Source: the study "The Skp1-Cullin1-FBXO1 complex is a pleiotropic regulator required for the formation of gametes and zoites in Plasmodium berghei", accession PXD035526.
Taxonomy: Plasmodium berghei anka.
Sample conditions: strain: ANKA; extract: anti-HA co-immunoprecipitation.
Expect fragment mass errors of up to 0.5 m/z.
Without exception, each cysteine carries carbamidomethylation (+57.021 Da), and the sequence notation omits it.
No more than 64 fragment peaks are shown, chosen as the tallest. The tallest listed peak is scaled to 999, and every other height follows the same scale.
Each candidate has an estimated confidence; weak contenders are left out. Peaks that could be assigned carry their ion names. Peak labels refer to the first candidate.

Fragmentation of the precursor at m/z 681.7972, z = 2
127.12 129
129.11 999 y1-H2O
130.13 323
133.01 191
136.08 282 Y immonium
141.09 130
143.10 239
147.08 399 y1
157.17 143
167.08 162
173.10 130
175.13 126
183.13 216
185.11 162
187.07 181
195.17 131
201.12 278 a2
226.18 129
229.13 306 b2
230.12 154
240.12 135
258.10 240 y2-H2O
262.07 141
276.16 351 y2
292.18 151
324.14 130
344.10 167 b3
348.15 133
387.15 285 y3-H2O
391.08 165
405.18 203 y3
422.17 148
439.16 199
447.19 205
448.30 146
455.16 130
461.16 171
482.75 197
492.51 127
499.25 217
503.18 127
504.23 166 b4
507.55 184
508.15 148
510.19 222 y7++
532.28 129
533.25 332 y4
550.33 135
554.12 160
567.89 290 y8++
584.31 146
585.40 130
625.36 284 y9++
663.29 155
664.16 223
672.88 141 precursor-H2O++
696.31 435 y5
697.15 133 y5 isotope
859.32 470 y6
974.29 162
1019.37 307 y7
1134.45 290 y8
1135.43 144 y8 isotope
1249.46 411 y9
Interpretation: IDDCYYKEEK [99%]
Modified residues: only the fixed ones
Chemical formula: C59H87N13O22S
Calculated mass: 1361.5809 Da
Matched intensity: 52%
Backbone bonds with an ion: 9 of 9
Neutral mass: 1361.580 Da
Residues whose order the peaks leave open: none